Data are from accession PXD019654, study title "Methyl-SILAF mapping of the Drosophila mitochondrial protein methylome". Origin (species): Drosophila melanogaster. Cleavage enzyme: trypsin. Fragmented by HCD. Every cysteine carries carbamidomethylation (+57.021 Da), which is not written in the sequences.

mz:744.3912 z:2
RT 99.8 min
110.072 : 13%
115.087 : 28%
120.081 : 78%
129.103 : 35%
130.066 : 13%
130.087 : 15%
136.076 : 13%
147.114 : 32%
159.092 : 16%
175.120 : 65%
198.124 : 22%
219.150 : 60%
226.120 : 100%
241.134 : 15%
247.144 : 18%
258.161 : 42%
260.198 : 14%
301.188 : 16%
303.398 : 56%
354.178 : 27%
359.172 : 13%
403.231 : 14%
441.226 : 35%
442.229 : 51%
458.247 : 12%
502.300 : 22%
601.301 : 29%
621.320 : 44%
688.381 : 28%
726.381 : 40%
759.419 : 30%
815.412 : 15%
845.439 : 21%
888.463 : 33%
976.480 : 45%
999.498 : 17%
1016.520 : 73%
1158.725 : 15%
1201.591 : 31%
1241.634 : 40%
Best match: FVPQQEAWVVER, probability 99%
Modified residues: none
Molecular formula: C69H102N18O19
Explained intensity: 53%
Bonds covered: 8 of 11
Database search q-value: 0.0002
Organism: Drosophila melanogaster
Precursor neutral mass: 1486.768 Da
Ions assigned: 175.120 = y1, 403.231 = y3, 502.300 = y4, 688.381 = y5, 759.419 = y6, 888.463 = y7, 1016.520 = y8, 1241.634 = y10, 621.320 = y10++, 247.144 = b2, 999.498 = y8-NH3, 219.150 = a2, 198.124 = internal PQ-CO, 226.120 = internal PQ, 354.178 = internal PQQ, 120.081 = immonium F, 159.092 = immonium W